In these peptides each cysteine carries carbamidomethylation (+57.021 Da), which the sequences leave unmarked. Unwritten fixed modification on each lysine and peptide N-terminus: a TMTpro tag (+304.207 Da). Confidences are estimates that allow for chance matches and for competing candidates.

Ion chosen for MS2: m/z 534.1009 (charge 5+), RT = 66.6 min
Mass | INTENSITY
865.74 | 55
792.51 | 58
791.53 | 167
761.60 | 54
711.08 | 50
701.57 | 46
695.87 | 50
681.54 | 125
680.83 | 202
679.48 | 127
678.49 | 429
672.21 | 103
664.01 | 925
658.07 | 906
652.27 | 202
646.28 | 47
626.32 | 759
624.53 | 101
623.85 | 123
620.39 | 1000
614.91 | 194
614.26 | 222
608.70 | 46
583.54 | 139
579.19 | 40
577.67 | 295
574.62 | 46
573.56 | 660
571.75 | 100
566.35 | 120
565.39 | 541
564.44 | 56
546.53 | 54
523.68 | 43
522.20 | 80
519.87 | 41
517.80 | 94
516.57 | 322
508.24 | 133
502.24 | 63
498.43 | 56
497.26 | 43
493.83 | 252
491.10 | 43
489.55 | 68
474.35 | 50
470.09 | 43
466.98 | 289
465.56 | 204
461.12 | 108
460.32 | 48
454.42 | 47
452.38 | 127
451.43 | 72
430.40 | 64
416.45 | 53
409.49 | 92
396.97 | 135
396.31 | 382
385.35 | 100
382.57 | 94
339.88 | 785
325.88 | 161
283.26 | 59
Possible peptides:
1. M(ox)ILIQDGSQNTNVDKPLR (99%)
Elemental formula: C102[13C]14H198N28[15N]4O36S; Cleavages seen: 12 of 17; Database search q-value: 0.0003; Order not fixed by the main ion series: D6-Q9, P16-R18
Labelled peaks: y3+ 385.35, y4++ 409.49, b1+ 452.38, y5++ 466.98, y6++ 516.57, b2+ 565.39, b2+ isotope 566.35, y7++ 573.56, y13+++ 583.54, y14+++ 626.32, y15+++ 664.01, b3+ 678.49, b3+ isotope 679.48, y9++ 680.83, b10++ 711.08, b11++ 761.60, b4+ 791.53, b4+ isotope 792.51

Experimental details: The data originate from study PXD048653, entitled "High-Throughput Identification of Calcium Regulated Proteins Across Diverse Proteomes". Species: Homo sapiens. Recorded for this sample: strain: HEK293T; material: cell lysate, soluble fraction after heating; treatment: thermal gradient 42-62 °C (PISA); fraction: 2. Digestion protease: trypsin. The measurements used Orbitrap Eclipse as the mass spectrometer and CID for fragmentation. Fragment tolerance: 0.5 m/z.